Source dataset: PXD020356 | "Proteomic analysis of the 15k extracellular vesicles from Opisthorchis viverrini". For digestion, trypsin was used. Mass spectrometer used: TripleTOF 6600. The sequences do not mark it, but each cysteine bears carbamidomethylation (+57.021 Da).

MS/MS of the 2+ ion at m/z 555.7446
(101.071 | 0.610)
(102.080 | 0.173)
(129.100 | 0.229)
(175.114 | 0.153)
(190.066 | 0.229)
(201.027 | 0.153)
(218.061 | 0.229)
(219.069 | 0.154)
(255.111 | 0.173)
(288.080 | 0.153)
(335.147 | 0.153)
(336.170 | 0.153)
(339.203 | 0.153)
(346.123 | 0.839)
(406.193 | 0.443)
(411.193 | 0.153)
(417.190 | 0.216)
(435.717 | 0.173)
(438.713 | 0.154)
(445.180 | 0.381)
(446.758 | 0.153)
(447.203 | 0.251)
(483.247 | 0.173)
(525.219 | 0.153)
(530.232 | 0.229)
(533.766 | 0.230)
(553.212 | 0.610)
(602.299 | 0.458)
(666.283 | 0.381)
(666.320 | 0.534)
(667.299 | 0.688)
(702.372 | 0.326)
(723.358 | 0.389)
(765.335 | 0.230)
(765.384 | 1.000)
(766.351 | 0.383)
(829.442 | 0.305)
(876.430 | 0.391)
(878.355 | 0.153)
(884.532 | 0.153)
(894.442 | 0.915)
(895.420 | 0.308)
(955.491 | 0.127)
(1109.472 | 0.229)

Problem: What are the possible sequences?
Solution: GCQVIM(+15.99)ACR
Reliability: high

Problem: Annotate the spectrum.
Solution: 101.071 -> imm Q; 190.066 -> a2; 218.061 -> b2; 335.147 -> y2; 346.123 -> b3; 406.193 -> y3; 438.713 -> y7-17^2; 445.180 -> b4; 553.212 -> y4; 666.320 -> y5; 765.384 -> y6; 829.442 -> y7-64; 876.430 -> y7-17

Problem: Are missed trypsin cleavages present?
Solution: No site was missed.

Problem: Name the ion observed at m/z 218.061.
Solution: Assignment for m/z 218.061: b2, i.e. the first 2 residues (GC), charge 1+.

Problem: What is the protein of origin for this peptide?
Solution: Oxidoreductase, short chain dehydrogenase/reductase family protein (X801_05569, A0A1S8WW40), residues 51 to 59.

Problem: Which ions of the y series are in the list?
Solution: y2, y3, y4, y5 and y6.